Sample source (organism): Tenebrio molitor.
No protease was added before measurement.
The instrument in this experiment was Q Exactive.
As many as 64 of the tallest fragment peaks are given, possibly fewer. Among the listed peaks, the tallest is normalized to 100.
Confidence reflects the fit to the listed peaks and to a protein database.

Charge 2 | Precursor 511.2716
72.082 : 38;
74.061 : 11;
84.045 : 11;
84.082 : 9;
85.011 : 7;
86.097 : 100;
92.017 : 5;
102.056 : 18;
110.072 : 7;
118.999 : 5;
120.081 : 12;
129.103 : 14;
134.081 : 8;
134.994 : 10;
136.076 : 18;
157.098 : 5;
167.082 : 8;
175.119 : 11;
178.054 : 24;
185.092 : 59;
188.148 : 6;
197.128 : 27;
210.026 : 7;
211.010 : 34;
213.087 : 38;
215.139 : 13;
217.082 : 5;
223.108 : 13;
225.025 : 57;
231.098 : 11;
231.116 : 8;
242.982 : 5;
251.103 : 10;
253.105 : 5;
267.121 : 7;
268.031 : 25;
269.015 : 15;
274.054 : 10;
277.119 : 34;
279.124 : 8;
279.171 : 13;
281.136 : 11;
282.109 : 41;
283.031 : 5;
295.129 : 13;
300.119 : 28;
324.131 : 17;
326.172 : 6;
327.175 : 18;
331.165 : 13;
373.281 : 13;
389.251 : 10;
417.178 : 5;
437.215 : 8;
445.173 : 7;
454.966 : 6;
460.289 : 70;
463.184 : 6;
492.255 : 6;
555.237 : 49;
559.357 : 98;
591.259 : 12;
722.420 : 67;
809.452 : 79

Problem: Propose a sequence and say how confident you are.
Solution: DPSYVATLR (prob. 99%)

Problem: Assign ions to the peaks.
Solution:
* 72.082 = imm V
* 74.061 = imm T
* 86.097 = imm L/I
* 136.076 = imm Y
* 175.119 = y1
* 185.092 = a2
* 197.128 = TL-H2O internal
* 213.087 = b2
* 215.139 = TL internal
* 223.108 = SY-CO internal
* 251.103 = SY internal
* 282.109 = b3-H2O
* 300.119 = b3
* 389.251 = y3
* 445.173 = b4-H2O
* 460.289 = y4
* 463.184 = b4
* 559.357 = y5
* 722.420 = y6
* 809.452 = y7

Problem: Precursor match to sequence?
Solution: That is an error of +4.5 ppm, since the calculated m/z is 511.2693.

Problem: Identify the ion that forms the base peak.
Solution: The ion observed at m/z 86.097 is imm L/I. It represents the immonium ion of leucine or isoleucine.